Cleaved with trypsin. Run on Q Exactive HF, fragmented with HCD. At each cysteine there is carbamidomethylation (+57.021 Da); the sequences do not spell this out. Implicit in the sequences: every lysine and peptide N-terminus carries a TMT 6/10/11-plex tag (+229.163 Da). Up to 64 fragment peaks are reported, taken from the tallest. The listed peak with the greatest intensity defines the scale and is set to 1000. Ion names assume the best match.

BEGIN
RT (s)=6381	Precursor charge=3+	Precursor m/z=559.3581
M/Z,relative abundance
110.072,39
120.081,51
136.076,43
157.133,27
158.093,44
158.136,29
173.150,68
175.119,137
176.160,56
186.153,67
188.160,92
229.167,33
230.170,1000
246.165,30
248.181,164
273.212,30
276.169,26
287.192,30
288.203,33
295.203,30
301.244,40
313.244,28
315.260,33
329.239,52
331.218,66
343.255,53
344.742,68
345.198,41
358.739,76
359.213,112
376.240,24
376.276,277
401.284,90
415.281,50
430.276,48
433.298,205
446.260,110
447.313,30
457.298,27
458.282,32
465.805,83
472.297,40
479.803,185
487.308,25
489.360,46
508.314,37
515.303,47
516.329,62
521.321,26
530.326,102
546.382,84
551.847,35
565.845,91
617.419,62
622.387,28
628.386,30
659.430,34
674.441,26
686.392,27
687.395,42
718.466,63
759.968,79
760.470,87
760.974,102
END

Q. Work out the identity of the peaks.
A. 376.28 = y1 +K | 433.30 = y2 +G | 546.38 = y3 +L | 617.42 = y4 +A | 718.47 = y5 +T | 659.43 = y8^2 +KLE | 359.21 = b1 +E | 358.74 = b2^2 +K | 415.28 = b3^2 +L | 479.80 = b4^2 +E | 530.33 = b5^2 +T | 565.85 = b6^2 +A | 622.39 = b7^2 +L | 521.32 = b5-H2O^2 | 331.22 = a1 | 230.17 = tag ion

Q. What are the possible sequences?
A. EKLETALGK
How sure: 0.99

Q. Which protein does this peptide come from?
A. TM7S3/TM198-like domain-containing protein (EMIHUDRAFT_118886, R1C2A6), residues 289 to 297 (shared; other genes: 2).

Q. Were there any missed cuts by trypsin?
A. Cleavage was missed after K2, for a total of 1.